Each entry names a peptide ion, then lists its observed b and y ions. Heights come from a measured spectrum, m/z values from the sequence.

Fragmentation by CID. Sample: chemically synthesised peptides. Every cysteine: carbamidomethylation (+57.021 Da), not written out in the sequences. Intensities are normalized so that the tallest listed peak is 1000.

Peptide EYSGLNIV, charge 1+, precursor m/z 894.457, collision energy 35
777.38	1000 b7
664.29	156 b6
602.35	133 y6
550.25	89 b5
345.21	11 y3
515.32	11 y5

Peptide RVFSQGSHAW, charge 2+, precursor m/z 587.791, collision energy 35
450.23	1000 b8++
485.75	980 b9++
762.39	220 b7
899.45	150 b8
276.13	60 y2
557.25	60 y5
413.19	50 y3
618.34	50 b5
675.36	50 b6
205.10	40 y1
970.49	40 b9
403.25	30 b3
490.28	20 b4
772.34	20 y7
500.23	10 y4

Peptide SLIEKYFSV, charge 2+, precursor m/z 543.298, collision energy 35
443.25	1000 b4
885.47	850 y7
772.39	600 y6
201.12	250 b2
881.48	250 b7
643.34	180 y5
314.21	160 b3
968.51	160 b8
205.12	120 y2
484.76	70 b8++
515.25	60 y4
734.41	60 b6
352.19	40 y3
571.34	40 b5
499.78	30 y8++

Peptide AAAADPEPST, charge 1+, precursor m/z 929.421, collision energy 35
626.28	1000 b7
530.25	890 y5
810.36	450 b9
645.27	230 y6
304.15	180 y3
787.35	180 y8
400.18	100 b5
716.31	80 y7
723.33	40 b8
433.19	10 y4
497.24	10 b6
858.38	10 y9

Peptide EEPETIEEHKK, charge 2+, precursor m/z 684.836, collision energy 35
555.79	1000 y9++
670.35	110 y5
611.78	90 b10++
884.48	80 y7
1110.58	80 y9
620.31	60 y10++
541.31	50 y4
783.44	50 y6
412.27	40 y3
1222.56	40 b10
442.75	30 y7++
586.24	30 b5
275.21	20 y2
259.09	10 b2
485.19	10 b4
699.32	10 b6
828.36	10 b7
1094.46	10 b9